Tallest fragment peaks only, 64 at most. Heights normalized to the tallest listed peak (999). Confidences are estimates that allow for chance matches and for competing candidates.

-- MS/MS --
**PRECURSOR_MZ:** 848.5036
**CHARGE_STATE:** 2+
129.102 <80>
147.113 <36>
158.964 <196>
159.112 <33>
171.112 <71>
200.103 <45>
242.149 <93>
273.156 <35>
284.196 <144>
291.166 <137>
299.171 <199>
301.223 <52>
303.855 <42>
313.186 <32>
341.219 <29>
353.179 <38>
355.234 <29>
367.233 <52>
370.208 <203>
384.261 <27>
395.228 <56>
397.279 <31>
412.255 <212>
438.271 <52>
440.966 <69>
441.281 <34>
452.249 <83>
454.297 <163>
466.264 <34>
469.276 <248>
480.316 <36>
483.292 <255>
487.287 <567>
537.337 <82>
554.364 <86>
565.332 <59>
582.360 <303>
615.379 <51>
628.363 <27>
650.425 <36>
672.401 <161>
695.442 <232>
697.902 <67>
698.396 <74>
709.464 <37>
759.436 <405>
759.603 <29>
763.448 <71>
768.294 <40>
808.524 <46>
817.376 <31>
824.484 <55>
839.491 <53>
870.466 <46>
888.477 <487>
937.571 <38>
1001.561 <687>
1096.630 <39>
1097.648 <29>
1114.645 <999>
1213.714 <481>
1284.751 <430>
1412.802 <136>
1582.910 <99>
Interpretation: LGIQAVLLESGKPVGSK (0.99)
Precursor error: -0.2 ppm
Intensity explained: 86%
Bond coverage: 14 of 16
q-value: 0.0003
Organism: Candidatus Nitrosocaldus
Neutral mass: 1694.993 Da
Order not shown by the fragments: P13-V14, G15-S16
Peak identities: 129.102 = y1-18, 147.113 = y1, 171.112 = b2, 200.103 = int. QA, 242.149 = int. IQ, 273.156 = y3-18, 284.196 = b3, 291.166 = y3, 299.171 = int. GIQ, 313.186 = int. IQA, 370.208 = int. GIQA, 384.261 = a4, 395.228 = b4-17, 397.279 = int. AVLL, 412.255 = b4, 466.264 = b5-17, 469.276 = y5-18, 483.292 = b5, 487.287 = y5, 554.364 = a6, 565.332 = b6-17, 582.360 = b6, 615.379 = y6, 672.401 = y7, 695.442 = b7, 697.902 = y14-18(2+), 698.396 = y14-17(2+), 759.436 = y8, 763.448 = y15(2+), 808.524 = b8, 839.491 = prec-18(2+), 870.466 = y9-18, 888.477 = y9, 937.571 = b9, 1001.561 = y10, 1096.630 = y11-18, 1114.645 = y11, 1213.714 = y12, 1284.751 = y13, 1412.802 = y14, 1582.910 = y16

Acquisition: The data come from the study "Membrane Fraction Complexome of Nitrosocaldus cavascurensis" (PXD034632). The analysed material came from Candidatus Nitrosocaldus cavascurensis. Experimental condition: material: cell membrane fraction; medium: freshwater medium with 1 mM ammonium chloride and 1 mM pyruvate; setting: bioreactor batch culture at 68 °C, pH 7.0; extract: n-dodecyl-beta-D-maltoside solubilized membrane proteins, blue-native PAGE gel bands. The sample was digested using trypsin. Data were collected on Q Exactive HF. These are deconvoluted peaks, so an ion of higher charge, the precursor included, can appear at its 1+ m/z.